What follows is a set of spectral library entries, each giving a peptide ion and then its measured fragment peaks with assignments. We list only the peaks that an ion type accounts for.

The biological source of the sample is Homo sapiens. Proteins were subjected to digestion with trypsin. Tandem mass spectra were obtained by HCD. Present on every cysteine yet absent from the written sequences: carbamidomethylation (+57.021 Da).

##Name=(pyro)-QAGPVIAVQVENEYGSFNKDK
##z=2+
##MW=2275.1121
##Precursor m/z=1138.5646
#MZ, relative abundance, Annotation
129.103, 2, y1-H2O
130.087, 1, y1-NH3
147.113, 3, y1
155.082, 2, a2
226.119, 1, int(AGP)
228.134, 2, int(VQ)
254.150, 1, int(GPV)
262.140, 6, y2
299.171, 3, int(AVQ)
309.155, 8, a4
337.150, 11, b4
408.224, 93, a5
412.255, 2, int(IAVQ)
436.218, 100, b5
504.278, 7, y4
521.308, 17, a6
549.303, 62, b6
620.339, 41, b7
651.343, 4, y5
719.406, 11, b8
738.377, 3, y6
770.356, 1, y13-H2O++
770.846, 2, y13-NH3++
771.354, 2, y13-NH3++ isotope
779.362, 3, y13++
795.398, 12, y7
828.896, 4, y14++
864.413, 8, y15++
920.955, 6, y16++
946.533, 6, b10
958.461, 10, y8
1047.528, 2, y19++
1048.029, 4, y19++ isotope
1070.478, 1, y9-NH3
1087.505, 3, y9
1129.557, 1, precursor-H2O++
1130.052, 5, precursor-NH3++
1130.550, 8, precursor-NH3++ isotope
1184.513, 2, y10-NH3
1201.546, 10, y10
1318.656, 4, b13
1330.592, 16, y11
1411.642, 1, y12-H2O
1412.636, 2, y12-NH3
1429.658, 14, y12
1430.660, 15, y12 isotope
1539.708, 4, y13-H2O
1540.696, 11, y13-NH3
1557.718, 17, y13
1558.718, 19, y13 isotope
1639.771, 2, y14-NH3
1640.762, 2, y14-NH3 isotope
1656.788, 14, y14
1657.787, 18, y14 isotope
1709.810, 1, y15-H2O
1727.826, 24, y15
1728.825, 30, y15 isotope
1840.911, 6, y16
How sure: very high

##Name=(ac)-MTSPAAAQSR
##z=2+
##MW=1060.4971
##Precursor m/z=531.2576
#MZ, relative abundance, Annotation
143.082, 2, int(AA)
146.063, 4, a1
161.092, 2, int(TS-CO)
169.098, 2, int(PA)
171.077, 6, int(TS-H2O)
174.059, 6, b1
189.087, 4, int(TS)
240.135, 2, int(PAA)
256.129, 2, int(SPA)
257.096, 23, b2-H2O
262.151, 2, y2
275.106, 10, b2
334.143, 2, a3
344.128, 30, b3-H2O
350.691, 72, y7++
362.138, 4, b3
390.211, 6, y3
394.207, 14, y8++
435.725, 2, y9-H2O++
444.732, 2, y9++
461.248, 11, y4
522.252, 9, precursor-H2O++
603.323, 11, y6
700.375, 100, y7
787.408, 14, y8
888.454, 8, y9
How sure: very high

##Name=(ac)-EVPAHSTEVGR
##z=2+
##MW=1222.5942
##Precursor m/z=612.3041
#MZ, relative abundance, Annotation
110.072, 1, H immonium
169.097, 1, int(PA)
172.061, 3, b1
243.134, 1, a2
271.129, 6, b2
331.209, 6, y3
384.196, 1, y7-H2O++
393.198, 11, y7++
460.254, 1, y4
468.242, 2, y9-H2O++
477.244, 100, y9++
526.779, 33, y10++
576.279, 3, b5
603.299, 8, precursor-H2O++
648.331, 11, y6
785.391, 7, y7
856.429, 5, y8
953.483, 29, y9
How sure: very high